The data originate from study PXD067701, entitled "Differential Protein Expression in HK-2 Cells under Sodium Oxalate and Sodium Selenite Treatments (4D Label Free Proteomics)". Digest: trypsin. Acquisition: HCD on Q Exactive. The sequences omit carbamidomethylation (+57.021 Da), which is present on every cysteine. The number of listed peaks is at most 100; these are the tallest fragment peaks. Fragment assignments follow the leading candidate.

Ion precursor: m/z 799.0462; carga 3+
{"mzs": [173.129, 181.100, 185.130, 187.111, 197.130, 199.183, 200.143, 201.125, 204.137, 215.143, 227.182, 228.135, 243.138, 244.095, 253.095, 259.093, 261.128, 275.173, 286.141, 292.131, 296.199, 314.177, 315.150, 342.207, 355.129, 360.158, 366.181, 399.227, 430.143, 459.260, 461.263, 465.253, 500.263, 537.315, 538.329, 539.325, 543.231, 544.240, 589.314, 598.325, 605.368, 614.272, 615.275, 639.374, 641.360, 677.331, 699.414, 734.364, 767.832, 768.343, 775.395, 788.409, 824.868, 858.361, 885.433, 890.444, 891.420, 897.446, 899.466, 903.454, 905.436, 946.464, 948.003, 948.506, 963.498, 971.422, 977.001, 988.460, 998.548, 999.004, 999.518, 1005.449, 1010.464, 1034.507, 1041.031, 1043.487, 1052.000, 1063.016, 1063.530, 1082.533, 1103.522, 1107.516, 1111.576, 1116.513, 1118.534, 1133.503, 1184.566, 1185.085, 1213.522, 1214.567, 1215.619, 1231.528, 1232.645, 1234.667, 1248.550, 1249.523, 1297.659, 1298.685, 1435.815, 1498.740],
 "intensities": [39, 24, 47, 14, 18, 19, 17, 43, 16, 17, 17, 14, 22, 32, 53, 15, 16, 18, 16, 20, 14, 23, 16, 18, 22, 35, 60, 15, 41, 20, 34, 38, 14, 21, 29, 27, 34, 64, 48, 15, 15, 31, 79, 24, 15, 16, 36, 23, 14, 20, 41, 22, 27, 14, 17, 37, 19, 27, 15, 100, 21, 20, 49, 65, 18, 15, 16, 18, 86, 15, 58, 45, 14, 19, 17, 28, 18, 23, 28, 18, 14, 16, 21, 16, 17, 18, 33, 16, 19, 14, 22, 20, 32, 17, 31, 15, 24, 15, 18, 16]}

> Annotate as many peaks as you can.
275.173	y2
461.263	y3
589.314	y5
775.395	y6
1005.449	y8
1133.503	y9
1248.550	y10
1116.513	y19^2
261.128	b2
459.260	b4
788.409	b7
903.454	b8
1231.528	y10-NH3
1107.516	y19-H2O^2
641.360	b6-H2O
885.433	b8-H2O

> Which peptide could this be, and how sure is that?
* YPVVSIEDPFDQDDWGAWQK: almost certain

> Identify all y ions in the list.
y2, y3, y5, y6, y8, y9, y10 and y19.

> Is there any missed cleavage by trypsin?
None were missed.

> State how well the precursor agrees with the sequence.
Compared with the calculated m/z (799.0341), the error amounts to +15.2 ppm.